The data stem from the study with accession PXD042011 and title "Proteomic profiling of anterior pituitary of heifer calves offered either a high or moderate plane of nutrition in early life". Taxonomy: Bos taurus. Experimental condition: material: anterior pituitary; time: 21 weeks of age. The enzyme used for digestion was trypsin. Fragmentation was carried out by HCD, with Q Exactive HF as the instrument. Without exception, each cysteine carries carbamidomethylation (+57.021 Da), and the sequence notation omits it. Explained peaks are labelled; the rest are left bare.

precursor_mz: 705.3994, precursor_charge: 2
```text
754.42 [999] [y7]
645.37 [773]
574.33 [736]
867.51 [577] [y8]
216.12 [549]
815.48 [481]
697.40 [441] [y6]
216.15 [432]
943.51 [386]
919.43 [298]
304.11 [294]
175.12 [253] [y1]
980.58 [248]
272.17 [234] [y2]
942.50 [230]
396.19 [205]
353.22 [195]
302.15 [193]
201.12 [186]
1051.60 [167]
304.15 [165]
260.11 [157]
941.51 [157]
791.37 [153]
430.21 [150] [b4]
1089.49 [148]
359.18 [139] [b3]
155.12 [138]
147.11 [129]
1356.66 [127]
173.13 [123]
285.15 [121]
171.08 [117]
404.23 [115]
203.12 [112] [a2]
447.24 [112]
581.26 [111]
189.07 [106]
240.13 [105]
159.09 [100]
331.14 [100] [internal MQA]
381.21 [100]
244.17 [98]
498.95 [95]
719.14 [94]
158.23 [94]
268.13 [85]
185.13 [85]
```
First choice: VMQALLGPQSLPR (99%)
PTMs: none
Mass error: -1.3 ppm
Share of listed intensity explained: 27%
Backbone bonds with an ion: 7 of 12
Source protein: Lipase maturation factor 2 (LMF2, A1L504)
Residues: 651-663
Measured neutral mass: 1408.784 Da
Residues the ladder does not order: V1-Q3, P8-L11